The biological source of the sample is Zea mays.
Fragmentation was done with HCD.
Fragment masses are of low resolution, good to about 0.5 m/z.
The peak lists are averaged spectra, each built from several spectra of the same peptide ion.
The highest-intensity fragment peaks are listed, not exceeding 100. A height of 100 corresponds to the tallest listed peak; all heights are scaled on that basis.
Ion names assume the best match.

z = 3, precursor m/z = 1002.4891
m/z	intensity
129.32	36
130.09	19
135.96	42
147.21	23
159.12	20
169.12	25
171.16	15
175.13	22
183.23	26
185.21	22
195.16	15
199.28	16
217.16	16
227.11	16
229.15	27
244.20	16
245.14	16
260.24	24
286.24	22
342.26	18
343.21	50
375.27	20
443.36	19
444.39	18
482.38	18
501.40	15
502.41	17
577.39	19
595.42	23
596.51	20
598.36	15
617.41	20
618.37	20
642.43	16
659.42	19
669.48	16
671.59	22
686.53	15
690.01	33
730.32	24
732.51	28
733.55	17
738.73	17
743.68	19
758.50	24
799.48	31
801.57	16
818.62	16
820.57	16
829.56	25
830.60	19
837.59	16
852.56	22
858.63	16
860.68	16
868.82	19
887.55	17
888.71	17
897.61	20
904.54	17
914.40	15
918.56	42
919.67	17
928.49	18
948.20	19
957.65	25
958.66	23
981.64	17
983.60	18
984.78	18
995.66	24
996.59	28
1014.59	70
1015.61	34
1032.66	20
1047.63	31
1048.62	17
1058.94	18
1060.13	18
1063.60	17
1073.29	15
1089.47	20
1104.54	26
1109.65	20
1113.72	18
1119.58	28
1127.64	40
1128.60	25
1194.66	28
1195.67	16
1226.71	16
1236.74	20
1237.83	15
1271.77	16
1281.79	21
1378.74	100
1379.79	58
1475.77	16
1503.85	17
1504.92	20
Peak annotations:
y1 147.21
y2 260.24
y3 375.27
y5 617.41
y6 732.51
y7 918.56
y8 1047.63
y9 1194.66
y10 1281.79
y11 1378.74
y11++ 690.01
y20++ 1089.47
b2 195.16
b6 595.42
b7 758.50
b8 829.56
b10 957.65
b11 1014.59
b12 1127.64
b13 1226.71
y1-H2O 129.32
y12-NH3 1475.77
b6-H2O 577.39
b12-H2O 1109.65
b14-H2O++ 669.48
a8 801.57
immonium W 159.12
y6 13C 733.55
y7 13C 919.67
b11 13C 1015.61
y8 13C 1048.62
b12 13C 1128.60
y9 13C 1195.67
y11 13C 1379.79
Candidates:
- GHSTLVYAGAGIVEGTNPSFEWDELDLK	high
Modified residues: none | Elemental formula: C135H201N33O45